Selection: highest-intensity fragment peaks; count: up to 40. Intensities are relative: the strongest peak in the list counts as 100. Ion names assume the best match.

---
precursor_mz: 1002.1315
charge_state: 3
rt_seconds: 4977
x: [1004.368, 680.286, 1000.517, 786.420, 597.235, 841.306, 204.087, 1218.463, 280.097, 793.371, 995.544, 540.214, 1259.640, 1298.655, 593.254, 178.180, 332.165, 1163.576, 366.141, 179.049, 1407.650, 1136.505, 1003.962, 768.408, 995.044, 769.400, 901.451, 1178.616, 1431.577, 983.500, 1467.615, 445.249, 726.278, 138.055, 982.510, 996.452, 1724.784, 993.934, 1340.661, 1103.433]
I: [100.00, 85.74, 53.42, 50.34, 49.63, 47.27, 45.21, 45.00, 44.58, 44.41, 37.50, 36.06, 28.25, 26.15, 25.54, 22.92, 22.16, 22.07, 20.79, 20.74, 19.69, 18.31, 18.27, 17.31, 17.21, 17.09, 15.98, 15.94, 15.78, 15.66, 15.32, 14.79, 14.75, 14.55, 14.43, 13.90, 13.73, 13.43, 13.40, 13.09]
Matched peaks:
  593.25 y_5
  680.29 y_6
  793.37 y_7
  996.45 p-NH3(3+)
  1136.51 y_10
  1467.62 y_13
Possible peptides:
1) LSTSSLSSTGSSSLLEDSEDDLLSDSESR: 0.60
2) anything else: 0.40

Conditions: Recorded for this sample: organism: Mus musculus; material: brain; treatment: hexosaminidase. Protein digestion was performed with trypsin. How were the spectra acquired? On Orbitrap Fusion Lumos, using HCD.